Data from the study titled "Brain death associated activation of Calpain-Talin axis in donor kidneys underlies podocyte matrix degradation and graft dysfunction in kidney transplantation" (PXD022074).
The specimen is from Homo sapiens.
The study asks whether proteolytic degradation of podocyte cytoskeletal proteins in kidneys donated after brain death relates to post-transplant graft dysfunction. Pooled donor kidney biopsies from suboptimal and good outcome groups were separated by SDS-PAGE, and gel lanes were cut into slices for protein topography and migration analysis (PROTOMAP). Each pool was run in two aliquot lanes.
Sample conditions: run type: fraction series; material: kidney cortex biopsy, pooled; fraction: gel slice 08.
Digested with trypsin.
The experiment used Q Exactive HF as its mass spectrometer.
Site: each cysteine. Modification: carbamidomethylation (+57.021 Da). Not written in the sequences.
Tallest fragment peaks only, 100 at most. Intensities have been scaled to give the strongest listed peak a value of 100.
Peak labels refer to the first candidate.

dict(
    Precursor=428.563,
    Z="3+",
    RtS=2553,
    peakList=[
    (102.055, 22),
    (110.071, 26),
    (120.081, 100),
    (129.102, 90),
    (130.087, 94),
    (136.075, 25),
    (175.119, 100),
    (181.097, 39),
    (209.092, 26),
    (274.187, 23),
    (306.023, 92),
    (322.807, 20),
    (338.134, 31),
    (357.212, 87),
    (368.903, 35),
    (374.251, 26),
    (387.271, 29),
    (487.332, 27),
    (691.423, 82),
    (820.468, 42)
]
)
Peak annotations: 175.119 y_1 +R | 374.251 y_3 +AK | 487.332 y_4 +L | 691.423 y_6 +GF | 820.468 y_7 +E | 102.055 Imm-E | 120.081 Imm-F
Likeliest peptide: TTNFEGFLAKR (confident, 99%)
Calculated mass: 1282.6670 Da
Share of listed intensity explained: 39%
Cleavages seen: 5 of 10
Protein: Vacuolar protein sorting-associated protein 53 homolog (VPS53, Q5VIR6)
Location: 351-361
Order not fixed by the main ion series: T1-F4, G6-F7, A9-K10